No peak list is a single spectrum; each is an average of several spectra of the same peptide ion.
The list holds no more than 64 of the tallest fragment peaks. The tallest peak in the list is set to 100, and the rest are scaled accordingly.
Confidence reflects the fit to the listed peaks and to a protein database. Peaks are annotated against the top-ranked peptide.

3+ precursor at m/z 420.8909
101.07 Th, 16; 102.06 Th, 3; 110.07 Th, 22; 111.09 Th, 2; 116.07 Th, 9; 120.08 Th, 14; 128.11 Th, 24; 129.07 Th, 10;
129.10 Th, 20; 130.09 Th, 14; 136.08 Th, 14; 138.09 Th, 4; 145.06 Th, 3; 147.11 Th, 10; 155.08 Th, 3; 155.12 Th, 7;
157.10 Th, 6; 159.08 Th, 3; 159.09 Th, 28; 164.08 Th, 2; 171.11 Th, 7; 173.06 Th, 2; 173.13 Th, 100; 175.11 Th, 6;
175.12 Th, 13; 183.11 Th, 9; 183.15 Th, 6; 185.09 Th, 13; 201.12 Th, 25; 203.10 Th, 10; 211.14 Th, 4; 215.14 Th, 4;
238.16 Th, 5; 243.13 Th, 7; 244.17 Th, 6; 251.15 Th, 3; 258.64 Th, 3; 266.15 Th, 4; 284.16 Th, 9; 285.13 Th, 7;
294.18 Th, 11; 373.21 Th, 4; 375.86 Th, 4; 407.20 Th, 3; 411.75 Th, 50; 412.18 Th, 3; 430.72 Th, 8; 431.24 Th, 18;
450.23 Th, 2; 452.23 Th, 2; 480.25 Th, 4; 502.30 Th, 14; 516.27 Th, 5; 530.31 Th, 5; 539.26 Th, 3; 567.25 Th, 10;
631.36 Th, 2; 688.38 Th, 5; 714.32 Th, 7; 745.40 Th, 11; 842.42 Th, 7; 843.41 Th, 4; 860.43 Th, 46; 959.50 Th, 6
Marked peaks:
  147.11 y1
  294.18 y2
  431.24 y3
  530.31 y4
  631.36 y5
  688.38 y6
  745.40 y7
  373.21 y7++
  860.43 y8
  430.72 y8++
  959.50 y9
  480.25 y9++
  201.12 b2
  516.27 b5
  129.10 y1-H2O
  130.09 y1-NH3
  842.42 y8-H2O
  183.11 b2-H2O
  284.16 b3-H2O
  173.13 a2
  145.06 int. N(+0.98)G-CO
  159.08 int. GT
  173.06 int. N(+0.98)G
  175.11 int. TT-CO
  185.09 int. TT-H2O
  203.10 int. TT
  285.13 int. HF
  110.07 imm. H
  120.08 imm. F
  843.41 y8-H2O isotope
Leading candidate: VTTVN(+0.98)GGTVHFK - very strong, 99%
Elemental formula: C56H89N15O18
Explained intensity: 58%
Backbone bonds with an ion: 10 of 11

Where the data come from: Sample: Escherichia coli. Ions fragmented via HCD.